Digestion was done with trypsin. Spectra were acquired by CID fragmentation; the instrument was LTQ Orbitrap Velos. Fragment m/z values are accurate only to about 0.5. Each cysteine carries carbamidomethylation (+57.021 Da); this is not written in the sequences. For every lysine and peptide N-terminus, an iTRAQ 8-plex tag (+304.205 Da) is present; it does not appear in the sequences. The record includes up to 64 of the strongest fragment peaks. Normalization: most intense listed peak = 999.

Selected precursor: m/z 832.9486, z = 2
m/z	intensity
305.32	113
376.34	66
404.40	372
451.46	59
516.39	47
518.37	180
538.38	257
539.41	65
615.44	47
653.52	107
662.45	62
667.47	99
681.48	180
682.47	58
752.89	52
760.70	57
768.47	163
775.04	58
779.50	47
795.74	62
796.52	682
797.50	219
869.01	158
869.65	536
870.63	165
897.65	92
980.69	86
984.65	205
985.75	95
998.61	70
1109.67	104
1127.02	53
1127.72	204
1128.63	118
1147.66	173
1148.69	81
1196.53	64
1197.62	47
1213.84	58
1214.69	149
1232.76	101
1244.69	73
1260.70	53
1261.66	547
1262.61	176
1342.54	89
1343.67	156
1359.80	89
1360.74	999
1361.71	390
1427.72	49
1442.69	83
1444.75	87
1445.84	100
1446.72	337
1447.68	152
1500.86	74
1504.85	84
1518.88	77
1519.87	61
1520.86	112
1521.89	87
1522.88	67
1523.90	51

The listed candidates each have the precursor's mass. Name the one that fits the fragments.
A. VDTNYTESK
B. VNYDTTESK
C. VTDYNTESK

Option B. Matching the b and y ions to the spectrum gives 10 for A, 16 for B and 10 for C.

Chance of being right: 99%
Fragment annotation:
- a1, 376.34
- b1, 404.40
- y1, 451.46
- b2, 518.37
- y2, 538.38
- y2 13C, 539.41
- a3, 653.52
- y3, 667.47
- b3, 681.48
- b3 13C, 682.47
- y4, 768.47
- b4-17, 779.50
- b4, 796.52
- b4 13C, 797.50
- y5, 869.65
- y5 13C, 870.63
- b5, 897.65
- y6, 984.65
- y6 13C, 985.75
- b6, 998.61
- b7-18, 1109.67
- b7, 1127.72
- b7 13C, 1128.63
- y7, 1147.66
- y7 13C, 1148.69
- b8-18, 1196.53
- b8, 1214.69
- y8-17, 1244.69
- y8, 1261.66
- y8 13C, 1262.61